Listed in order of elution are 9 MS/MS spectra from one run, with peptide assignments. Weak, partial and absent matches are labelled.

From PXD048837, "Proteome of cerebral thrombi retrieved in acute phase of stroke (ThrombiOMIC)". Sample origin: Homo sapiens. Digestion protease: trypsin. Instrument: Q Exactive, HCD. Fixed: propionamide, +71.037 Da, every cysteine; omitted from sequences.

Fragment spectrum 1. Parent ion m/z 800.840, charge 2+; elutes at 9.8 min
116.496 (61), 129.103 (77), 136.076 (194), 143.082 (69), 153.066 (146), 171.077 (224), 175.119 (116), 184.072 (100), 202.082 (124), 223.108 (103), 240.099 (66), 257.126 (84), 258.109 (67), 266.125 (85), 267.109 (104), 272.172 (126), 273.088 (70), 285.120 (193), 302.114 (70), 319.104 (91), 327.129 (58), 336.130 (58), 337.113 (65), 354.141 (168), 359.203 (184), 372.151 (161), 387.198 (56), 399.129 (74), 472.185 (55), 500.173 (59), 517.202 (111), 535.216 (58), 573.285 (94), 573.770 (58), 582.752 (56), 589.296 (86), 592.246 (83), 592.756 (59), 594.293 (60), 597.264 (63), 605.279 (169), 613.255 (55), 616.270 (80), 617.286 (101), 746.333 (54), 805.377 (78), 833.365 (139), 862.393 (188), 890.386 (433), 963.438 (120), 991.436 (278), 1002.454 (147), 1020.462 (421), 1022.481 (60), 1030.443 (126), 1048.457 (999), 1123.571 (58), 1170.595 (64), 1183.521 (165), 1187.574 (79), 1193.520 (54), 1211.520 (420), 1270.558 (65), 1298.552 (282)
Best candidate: GGSTSYGTGSETES[Formyl]PR
Probability: 0.45
Also possible: GGSTSYGTGSET[Formyl]ESPR (confidence 0.35); GGSTSYGTGS[Formyl]ETESPR (confidence 0.10)
Same sequence; the site is what is uncertain.
Peaks accounted for (first sequence):
116.496 61 ?
129.103 77 ?
136.076 194 Y immonium
143.082 69 ?
153.066 146 ?
171.077 224 ?
175.119 116 y1
184.072 100 b3-H2O
202.082 124 b3
223.108 103 ?
240.099 66 ?
257.126 84 ?
258.109 67 ?
266.125 85 ?
267.109 104 ?
272.172 126 y2
273.088 70 ?
285.120 193 b4-H2O
302.114 70 ?
319.104 91 ?
327.129 58 ?
336.130 58 ?
337.113 65 ?
354.141 168 ?
359.203 184 ?
372.151 161 b5-H2O
387.198 56 y3
399.129 74 ?
472.185 55 ?
500.173 59 ?
517.202 111 ?
535.216 58 b6-H2O
573.285 94 ?
573.770 58 ?
582.752 56 ?
589.296 86 ?
592.246 83 ?
592.756 59 ?
594.293 60 ?
597.264 63 y11-H2O²⁺
605.279 169 ?
613.255 55 ?
616.270 80 ?
617.286 101 y5
746.333 54 y6
805.377 78 ?
833.365 139 y7
862.393 188 ?
890.386 433 y8
963.438 120 ?
991.436 278 y9
1002.454 147 ?
1020.462 421 ?
1022.481 60 ?
1030.443 126 y10-H2O
1048.457 999 y10
1123.571 58 ?
1170.595 64 ?
1183.521 165 ?
1187.574 79 ?
1193.520 54 y11-H2O
1211.520 420 y11
1270.558 65 ?
1298.552 282 y12

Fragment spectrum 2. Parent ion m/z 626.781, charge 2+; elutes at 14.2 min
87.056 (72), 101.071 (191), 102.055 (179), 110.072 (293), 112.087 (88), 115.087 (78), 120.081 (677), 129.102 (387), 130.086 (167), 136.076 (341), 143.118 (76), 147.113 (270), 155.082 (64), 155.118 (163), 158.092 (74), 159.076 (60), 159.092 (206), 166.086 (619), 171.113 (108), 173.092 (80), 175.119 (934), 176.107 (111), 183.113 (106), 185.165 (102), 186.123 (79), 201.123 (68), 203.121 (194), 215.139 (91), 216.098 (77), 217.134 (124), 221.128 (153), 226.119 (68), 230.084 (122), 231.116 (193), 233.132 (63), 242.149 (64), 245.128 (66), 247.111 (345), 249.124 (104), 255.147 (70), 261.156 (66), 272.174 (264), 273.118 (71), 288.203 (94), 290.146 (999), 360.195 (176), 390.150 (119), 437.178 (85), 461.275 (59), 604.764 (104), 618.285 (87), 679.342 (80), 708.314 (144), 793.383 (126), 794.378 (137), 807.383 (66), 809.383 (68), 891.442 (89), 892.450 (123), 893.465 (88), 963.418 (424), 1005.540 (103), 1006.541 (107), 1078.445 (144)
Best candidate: no peptide assigned

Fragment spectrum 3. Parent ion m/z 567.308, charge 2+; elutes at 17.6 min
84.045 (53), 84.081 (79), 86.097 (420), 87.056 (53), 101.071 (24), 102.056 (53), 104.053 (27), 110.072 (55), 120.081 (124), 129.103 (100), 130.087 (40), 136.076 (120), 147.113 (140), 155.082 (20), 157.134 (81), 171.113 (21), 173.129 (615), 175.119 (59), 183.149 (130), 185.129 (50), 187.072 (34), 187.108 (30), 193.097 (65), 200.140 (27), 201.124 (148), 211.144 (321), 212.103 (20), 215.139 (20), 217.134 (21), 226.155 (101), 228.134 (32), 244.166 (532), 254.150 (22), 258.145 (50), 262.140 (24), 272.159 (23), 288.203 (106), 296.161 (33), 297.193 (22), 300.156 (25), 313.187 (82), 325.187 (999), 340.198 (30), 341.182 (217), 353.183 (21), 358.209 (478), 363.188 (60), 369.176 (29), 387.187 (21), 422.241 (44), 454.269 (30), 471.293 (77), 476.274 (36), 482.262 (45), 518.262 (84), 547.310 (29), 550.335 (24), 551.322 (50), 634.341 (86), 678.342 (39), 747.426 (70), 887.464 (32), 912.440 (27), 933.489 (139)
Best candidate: SLGEISALTS[Formyl]K
Probability: 0.85
Peaks accounted for:
84.045 53 E-H2O immonium
84.081 79 K-NH3 immonium
86.097 420 L/I immonium
87.056 53 ?
101.071 24 ?
102.056 53 E immonium
104.053 27 ?
110.072 55 ?
120.081 124 ?
129.103 100 y1-H2O
130.087 40 y1-NH3
136.076 120 ?
147.113 140 y1
155.082 20 ?
157.134 81 ?
171.113 21 ?
173.129 615 a2
175.119 59 ?
183.149 130 ?
185.129 50 ?
187.072 34 ?
187.108 30 ?
193.097 65 ?
200.140 27 ?
201.124 148 b2
211.144 321 ?
212.103 20 ?
215.139 20 ?
217.134 21 ?
226.155 101 ?
228.134 32 ?
244.166 532 ?
254.150 22 internal ISA-H2O
258.145 50 b3
262.140 24 y2
272.159 23 internal ISA
288.203 106 ?
296.161 33 ?
297.193 22 ?
300.156 25 internal LGE
313.187 82 ?
325.187 999 ?
340.198 30 ?
341.182 217 ?
353.183 21 ?
358.209 478 ?
363.188 60 y3
369.176 29 b4-H2O
387.187 21 b4
422.241 44 ?
454.269 30 ?
471.293 77 ?
476.274 36 y4
482.262 45 b5-H2O
518.262 84 ?
547.310 29 y5
550.335 24 ?
551.322 50 ?
634.341 86 y6
678.342 39 ?
747.426 70 y7
887.464 32 ?
912.440 27 ?
933.489 139 y9

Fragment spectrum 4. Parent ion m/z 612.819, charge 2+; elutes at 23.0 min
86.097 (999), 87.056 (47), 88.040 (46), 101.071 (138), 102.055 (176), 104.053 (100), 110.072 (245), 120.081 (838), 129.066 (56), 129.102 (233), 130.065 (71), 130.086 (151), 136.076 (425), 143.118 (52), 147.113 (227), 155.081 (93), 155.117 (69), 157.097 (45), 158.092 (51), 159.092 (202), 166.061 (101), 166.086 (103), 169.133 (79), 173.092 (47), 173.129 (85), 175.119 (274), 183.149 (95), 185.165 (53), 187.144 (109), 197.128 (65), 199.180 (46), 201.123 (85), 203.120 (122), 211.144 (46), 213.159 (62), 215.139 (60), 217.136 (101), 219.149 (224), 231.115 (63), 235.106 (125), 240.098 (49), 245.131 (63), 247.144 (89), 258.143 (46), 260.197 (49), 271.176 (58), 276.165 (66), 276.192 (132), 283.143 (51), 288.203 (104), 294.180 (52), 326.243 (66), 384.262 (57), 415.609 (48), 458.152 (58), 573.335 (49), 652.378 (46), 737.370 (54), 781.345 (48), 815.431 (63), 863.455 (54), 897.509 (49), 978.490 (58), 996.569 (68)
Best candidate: VFYYSTGIFK
Probability: 0.80
Peaks accounted for:
86.097 999 L/I immonium
87.056 47 ?
88.040 46 ?
101.071 138 ?
102.055 176 ?
104.053 100 ?
110.072 245 ?
120.081 838 F immonium
129.066 56 ?
129.102 233 y1-H2O
130.065 71 ?
130.086 151 y1-NH3
136.076 425 Y immonium
143.118 52 ?
147.113 227 y1
155.081 93 ?
155.117 69 ?
157.097 45 ?
158.092 51 ?
159.092 202 ?
166.061 101 ?
166.086 103 ?
169.133 79 ?
173.092 47 ?
173.129 85 ?
175.119 274 ?
183.149 95 ?
185.165 53 ?
187.144 109 ?
197.128 65 ?
199.180 46 ?
201.123 85 ?
203.120 122 ?
211.144 46 ?
213.159 62 ?
215.139 60 ?
217.136 101 ?
219.149 224 a2
231.115 63 ?
235.106 125 ?
240.098 49 ?
245.131 63 ?
247.144 89 b2
258.143 46 ?
260.197 49 ?
271.176 58 ?
276.165 66 ?
276.192 132 ?
283.143 51 ?
288.203 104 ?
294.180 52 y2
326.243 66 ?
384.262 57 ?
415.609 48 ?
458.152 58 ?
573.335 49 ?
652.378 46 ?
737.370 54 ?
781.345 48 ?
815.431 63 y7
863.455 54 ?
897.509 49 ?
978.490 58 y8
996.569 68 ?

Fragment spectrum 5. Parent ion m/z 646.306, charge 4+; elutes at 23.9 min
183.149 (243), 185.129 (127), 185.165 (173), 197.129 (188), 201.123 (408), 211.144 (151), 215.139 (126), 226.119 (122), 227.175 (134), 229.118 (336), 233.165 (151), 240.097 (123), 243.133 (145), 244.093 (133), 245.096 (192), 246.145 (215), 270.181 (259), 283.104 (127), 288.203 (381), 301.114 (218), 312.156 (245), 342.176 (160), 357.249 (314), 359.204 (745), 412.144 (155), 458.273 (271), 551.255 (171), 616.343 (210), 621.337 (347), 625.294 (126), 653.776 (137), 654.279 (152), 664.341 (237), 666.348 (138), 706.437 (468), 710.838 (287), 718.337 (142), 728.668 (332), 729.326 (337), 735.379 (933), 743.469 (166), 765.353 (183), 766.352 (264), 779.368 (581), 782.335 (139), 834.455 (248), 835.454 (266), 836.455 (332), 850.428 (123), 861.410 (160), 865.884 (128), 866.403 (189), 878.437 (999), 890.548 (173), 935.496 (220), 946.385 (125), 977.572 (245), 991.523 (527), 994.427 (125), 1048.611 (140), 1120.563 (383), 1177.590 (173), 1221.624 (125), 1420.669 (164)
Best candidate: GLVEPVDVVDNADGTQTVNYVPSR and a calcium ion in place of two protons (+37.947 Da), position not fixed by the fragments
Probability: 0.40
Peaks accounted for:
183.149 243 ?
185.129 127 ?
185.165 173 ?
197.129 188 ?
201.123 408 ?
211.144 151 ?
215.139 126 ?
226.119 122 ?
227.175 134 ?
229.118 336 ?
233.165 151 ?
240.097 123 ?
243.133 145 ?
244.093 133 internal ADG
245.096 192 ?
246.145 215 ?
270.181 259 b3
283.104 127 ?
288.203 381 ?
301.114 218 internal NAD
312.156 245 internal PVD
342.176 160 y3-NH3
357.249 314 ?
359.204 745 y3
412.144 155 ?
458.273 271 y4
551.255 171 ?
616.343 210 ?
621.337 347 y5
625.294 126 ?
653.776 137 ?
654.279 152 ?
664.341 237 ?
666.348 138 ?
706.437 468 ?
710.838 287 ?
718.337 142 ?
728.668 332 ?
729.326 337 ?
735.379 933 y6
743.469 166 ?
765.353 183 ?
766.352 264 ?
779.368 581 ?
782.335 139 ?
834.455 248 y7
835.454 266 y7 M+1
836.455 332 ?
850.428 123 ?
861.410 160 prec³⁺
865.884 128 ?
866.403 189 ?
878.437 999 ?
890.548 173 ?
935.496 220 y8
946.385 125 ?
977.572 245 ?
991.523 527 ?
994.427 125 ?
1048.611 140 ?
1120.563 383 ?
1177.590 173 ?
1221.624 125 y11
1420.669 164 ?

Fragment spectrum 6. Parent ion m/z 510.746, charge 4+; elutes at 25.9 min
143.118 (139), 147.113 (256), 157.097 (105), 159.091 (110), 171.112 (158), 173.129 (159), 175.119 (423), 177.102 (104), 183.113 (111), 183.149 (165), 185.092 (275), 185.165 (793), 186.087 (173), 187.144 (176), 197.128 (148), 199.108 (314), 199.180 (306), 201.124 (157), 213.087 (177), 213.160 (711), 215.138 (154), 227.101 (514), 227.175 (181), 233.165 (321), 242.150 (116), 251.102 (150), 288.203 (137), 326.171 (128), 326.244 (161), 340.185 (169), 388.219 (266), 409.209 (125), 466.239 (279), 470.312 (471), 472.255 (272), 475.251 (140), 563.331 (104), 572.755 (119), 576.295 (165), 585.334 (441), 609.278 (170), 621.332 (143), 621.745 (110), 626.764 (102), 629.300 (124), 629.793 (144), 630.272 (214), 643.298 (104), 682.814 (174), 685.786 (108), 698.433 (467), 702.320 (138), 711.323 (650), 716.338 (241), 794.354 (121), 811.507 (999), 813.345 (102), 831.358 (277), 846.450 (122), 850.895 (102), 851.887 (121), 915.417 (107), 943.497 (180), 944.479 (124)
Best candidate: IPEISIQDMTAQVTSPSGK, carrying a calcium ion in place of two protons (+37.947 Da) at an undetermined site
Probability: 0.40
Peaks accounted for:
143.118 139 ?
147.113 256 y1
157.097 105 ?
159.091 110 ?
171.112 158 ?
173.129 159 ?
175.119 423 ?
177.102 104 ?
183.113 111 ?
183.149 165 a2
185.092 275 ?
185.165 793 ?
186.087 173 ?
187.144 176 ?
197.128 148 ?
199.108 314 ?
199.180 306 ?
201.124 157 ?
213.087 177 ?
213.160 711 ?
215.138 154 ?
227.101 514 ?
227.175 181 ?
233.165 321 ?
242.150 116 ?
251.102 150 ?
288.203 137 ?
326.171 128 ?
326.244 161 ?
340.185 169 b3
388.219 266 y4
409.209 125 ?
466.239 279 ?
470.312 471 ?
472.255 272 ?
475.251 140 y5
563.331 104 ?
572.755 119 ?
576.295 165 y6
585.334 441 ?
609.278 170 ?
621.332 143 ?
621.745 110 ?
626.764 102 ?
629.300 124 ?
629.793 144 ?
630.272 214 y12²⁺
643.298 104 ?
682.814 174 ?
685.786 108 y13-NH3²⁺
698.433 467 ?
702.320 138 ?
711.323 650 ?
716.338 241 ?
794.354 121 y15²⁺
811.507 999 ?
813.345 102 ?
831.358 277 ?
846.450 122 ?
850.895 102 y16²⁺
851.887 121 ?
915.417 107 y17²⁺
943.497 180 ?
944.479 124 ?

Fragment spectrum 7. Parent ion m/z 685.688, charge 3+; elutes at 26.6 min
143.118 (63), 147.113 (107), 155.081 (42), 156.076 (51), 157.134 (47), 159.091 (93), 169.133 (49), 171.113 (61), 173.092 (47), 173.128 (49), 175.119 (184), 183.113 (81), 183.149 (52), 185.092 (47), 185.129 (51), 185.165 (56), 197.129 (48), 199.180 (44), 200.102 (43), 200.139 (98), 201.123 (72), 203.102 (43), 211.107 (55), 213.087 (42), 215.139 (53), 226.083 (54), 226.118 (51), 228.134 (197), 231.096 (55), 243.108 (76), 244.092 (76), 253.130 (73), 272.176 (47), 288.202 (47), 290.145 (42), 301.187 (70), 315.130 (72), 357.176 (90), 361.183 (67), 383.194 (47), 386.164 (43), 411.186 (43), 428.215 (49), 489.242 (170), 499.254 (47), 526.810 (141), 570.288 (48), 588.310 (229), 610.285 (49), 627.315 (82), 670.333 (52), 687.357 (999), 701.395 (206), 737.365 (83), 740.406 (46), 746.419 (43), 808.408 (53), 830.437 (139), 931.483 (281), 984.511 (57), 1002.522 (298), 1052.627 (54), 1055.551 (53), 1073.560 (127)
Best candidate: LNEAAAGLNQAATELVQAS[Formyl]R
Probability: 0.90
Peaks accounted for:
143.118 63 internal GL-CO
147.113 107 ?
155.081 42 internal AT-H2O
156.076 51 ?
157.134 47 ?
159.091 93 ?
169.133 49 ?
171.113 61 internal GL
173.092 47 internal AT
173.128 49 ?
175.119 184 y1
183.113 81 ?
183.149 52 ?
185.092 47 ?
185.129 51 ?
185.165 56 ?
197.129 48 ?
199.180 44 ?
200.102 43 internal QA
200.139 98 a2
201.123 72 ?
203.102 43 internal TE-CO
211.107 55 b2-NH3
213.087 42 internal TE-H2O
215.139 53 ?
226.083 54 internal NE-H2O
226.118 51 ?
228.134 197 b2
231.096 55 internal TE
243.108 76 internal NQ
244.092 76 internal NE
253.130 73 ?
272.176 47 ?
288.202 47 ?
290.145 42 y2
301.187 70 ?
315.130 72 internal NEA
357.176 90 b3
361.183 67 y3
383.194 47 ?
386.164 43 internal NEAA
411.186 43 b4-NH3
428.215 49 b4
489.242 170 y4
499.254 47 b5
526.810 141 ?
570.288 48 b6
588.310 229 y5
610.285 49 b7-NH3
627.315 82 b7
670.333 52 ?
687.357 999 ?
701.395 206 y6
737.365 83 ?
740.406 46 ?
746.419 43 ?
808.408 53 ?
830.437 139 y7
931.483 281 y8
984.511 57 y9-H2O
1002.522 298 y9
1052.627 54 ?
1055.551 53 y10-H2O
1073.560 127 y10

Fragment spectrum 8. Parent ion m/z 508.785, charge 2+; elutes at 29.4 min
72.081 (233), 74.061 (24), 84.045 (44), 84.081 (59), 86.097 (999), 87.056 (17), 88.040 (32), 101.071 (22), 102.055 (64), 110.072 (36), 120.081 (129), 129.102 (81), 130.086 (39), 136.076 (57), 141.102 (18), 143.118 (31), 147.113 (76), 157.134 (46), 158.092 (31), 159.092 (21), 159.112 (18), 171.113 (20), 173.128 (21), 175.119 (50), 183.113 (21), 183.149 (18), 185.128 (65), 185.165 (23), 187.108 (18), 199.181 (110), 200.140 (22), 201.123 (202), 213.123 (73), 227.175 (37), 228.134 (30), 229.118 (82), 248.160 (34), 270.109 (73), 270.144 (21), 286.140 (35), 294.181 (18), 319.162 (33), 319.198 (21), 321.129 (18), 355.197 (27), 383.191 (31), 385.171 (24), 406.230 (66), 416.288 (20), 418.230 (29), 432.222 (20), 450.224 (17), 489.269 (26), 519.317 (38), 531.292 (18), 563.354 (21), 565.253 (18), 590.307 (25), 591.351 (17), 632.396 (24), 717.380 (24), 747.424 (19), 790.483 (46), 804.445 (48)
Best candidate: [Formyl]-ALGDLISATK
Probability: 0.90
Peaks accounted for:
72.081 233 ?
74.061 24 T immonium
84.045 44 ?
84.081 59 K-NH3 immonium
86.097 999 L/I immonium
87.056 17 ?
88.040 32 D immonium
101.071 22 ?
102.055 64 ?
110.072 36 ?
120.081 129 ?
129.102 81 y1-H2O
130.086 39 y1-NH3
136.076 57 ?
141.102 18 ?
143.118 31 internal LG-CO
147.113 76 y1
157.134 46 ?
158.092 31 ?
159.092 21 ?
159.112 18 ?
171.113 20 internal LG
173.128 21 internal IS-CO
175.119 50 ?
183.113 21 internal IS-H2O
183.149 18 ?
185.128 65 a2
185.165 23 ?
187.108 18 ?
199.181 110 internal LI-CO
200.140 22 ?
201.123 202 internal IS
213.123 73 b2
227.175 37 internal LI
228.134 30 ?
229.118 82 internal DL
248.160 34 y2
270.109 73 ?
270.144 21 b3
286.140 35 internal LGD
294.181 18 ?
319.162 33 ?
319.198 21 y3
321.129 18 ?
355.197 27 ?
383.191 31 ?
385.171 24 b4
406.230 66 y4
416.288 20 ?
418.230 29 ?
432.222 20 ?
450.224 17 ?
489.269 26 ?
519.317 38 y5
531.292 18 ?
563.354 21 ?
565.253 18 ?
590.307 25 ?
591.351 17 ?
632.396 24 y6
717.380 24 ?
747.424 19 y7
790.483 46 ?
804.445 48 y8

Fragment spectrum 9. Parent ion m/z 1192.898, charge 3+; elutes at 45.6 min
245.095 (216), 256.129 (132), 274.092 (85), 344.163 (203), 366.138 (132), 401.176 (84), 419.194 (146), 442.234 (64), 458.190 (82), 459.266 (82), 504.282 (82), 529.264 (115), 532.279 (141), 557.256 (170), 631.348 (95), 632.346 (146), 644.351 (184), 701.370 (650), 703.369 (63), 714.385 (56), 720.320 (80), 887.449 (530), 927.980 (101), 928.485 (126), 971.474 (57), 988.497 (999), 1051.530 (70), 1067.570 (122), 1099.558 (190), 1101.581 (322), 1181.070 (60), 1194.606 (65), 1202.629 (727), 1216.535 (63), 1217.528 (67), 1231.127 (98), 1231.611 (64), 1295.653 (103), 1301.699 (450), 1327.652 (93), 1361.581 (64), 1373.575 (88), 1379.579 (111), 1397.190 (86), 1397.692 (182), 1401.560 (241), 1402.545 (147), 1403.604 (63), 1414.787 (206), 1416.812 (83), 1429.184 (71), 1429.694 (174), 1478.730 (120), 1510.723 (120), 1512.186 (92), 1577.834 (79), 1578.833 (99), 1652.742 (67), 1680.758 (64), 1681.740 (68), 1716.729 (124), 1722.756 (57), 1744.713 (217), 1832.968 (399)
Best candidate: not identified